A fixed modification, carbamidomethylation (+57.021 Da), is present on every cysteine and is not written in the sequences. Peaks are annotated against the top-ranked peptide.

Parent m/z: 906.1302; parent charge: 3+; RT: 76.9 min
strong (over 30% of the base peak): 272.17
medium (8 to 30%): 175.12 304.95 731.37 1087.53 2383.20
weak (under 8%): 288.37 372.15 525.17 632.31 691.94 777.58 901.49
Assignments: y1 +R (175.12) | y2 +P (272.17) | y6 (632.31) | y7 +V (731.37) | y9 +GL (901.49) | y11 +GE (1087.53)
Match: GTADLLAYAGAGADAVLVGEGLVTSGDPR
Match confidence: 0.60
Observed mass: 2715.369 Da

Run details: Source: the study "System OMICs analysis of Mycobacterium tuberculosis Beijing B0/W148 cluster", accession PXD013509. Source organism: Mycobacterium tuberculosis. The sample: material: cells; medium: Middlebrook 7H9 with OADC; extract: whole-cell lysate, in-gel trypsin digest. Proteins were subjected to digestion with trypsin. Acquisition instrument: Q Exactive.